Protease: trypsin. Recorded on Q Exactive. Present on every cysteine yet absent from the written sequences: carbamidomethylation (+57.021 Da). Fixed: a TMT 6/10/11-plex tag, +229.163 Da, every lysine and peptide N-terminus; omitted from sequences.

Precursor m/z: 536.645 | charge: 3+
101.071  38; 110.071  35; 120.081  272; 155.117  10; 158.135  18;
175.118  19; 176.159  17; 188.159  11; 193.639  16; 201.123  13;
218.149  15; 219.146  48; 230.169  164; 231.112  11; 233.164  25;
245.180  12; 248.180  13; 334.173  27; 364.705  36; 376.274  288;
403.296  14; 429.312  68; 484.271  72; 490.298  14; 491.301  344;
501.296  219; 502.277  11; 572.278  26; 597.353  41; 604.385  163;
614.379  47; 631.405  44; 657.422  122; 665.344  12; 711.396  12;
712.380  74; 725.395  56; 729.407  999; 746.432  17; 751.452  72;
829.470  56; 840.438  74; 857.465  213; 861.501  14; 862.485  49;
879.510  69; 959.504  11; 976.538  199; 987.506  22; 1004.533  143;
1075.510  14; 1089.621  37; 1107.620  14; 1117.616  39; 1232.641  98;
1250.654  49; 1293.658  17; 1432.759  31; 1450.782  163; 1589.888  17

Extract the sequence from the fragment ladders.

At charge 3+, a precursor m/z of 536.645 gives a neutral mass of 1606.913 Da.

y series (read from the C-terminus; start 19.018, water plus a proton):
y1 376.274: +357.256 = K(+229.16)
y2 491.301: +115.027 = D
y3 604.385: +113.084 = L/I
y4 751.452: +147.067 = F
y5 879.510: +128.058 = Q
y7 1107.620: +228.110 = possibly D + L/I, or E + V, or M + P (order not shown)
Last y ion to MH+: 500.30 = possibly D + R, after taking off the terminal +229.16 (order not shown)

b series, N-terminal end first, starting from the mass of a proton (1.007):
b2 501.296: +500.289 = possibly D + R, after taking off the terminal +229.16 (order not shown)
b3 614.379: +113.083 = L/I
b4 729.407: +115.028 = D
b5 857.465: +128.058 = Q
b6 1004.533: +147.068 = F
b7 1117.616: +113.083 = L/I
b8 1232.641: +115.025 = D
Remaining mass between the last b ion and MH+ - H2O: 357.27 = K(+229.16)

From these steps alone: <500.289>LDQFLDK. Leu and Ile weigh the same, so both are written L.

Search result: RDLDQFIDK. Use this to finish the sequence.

- (tmt)-RD: calculated 500.291, observed 500.289
Whole peptide: calculated 1606.908 Da, measured 1606.913.

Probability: 99%
Assignments: imm Q = 101.071, imm F = 120.081, b(1) 2+ = 193.639, tag ion = 230.169, y(1) = 376.274, b(2)-NH3 = 484.271, y(2) = 491.301, b(2) = 501.296, b(3)-NH3 = 597.353, y(3) = 604.385, b(3) = 614.379, b(4)-H2O = 711.396, b(4)-NH3 = 712.380, b(4) = 729.407, y(4) = 751.452, a(5) = 829.470, b(5)-NH3 = 840.438, b(5) = 857.465, y(5)-H2O = 861.501, y(5)-NH3 = 862.485, y(5) = 879.510, a(6) = 976.538, b(6)-NH3 = 987.506, b(6) = 1004.533, a(7) = 1089.621, y(7) = 1107.620, b(7) = 1117.616, b(8) = 1232.641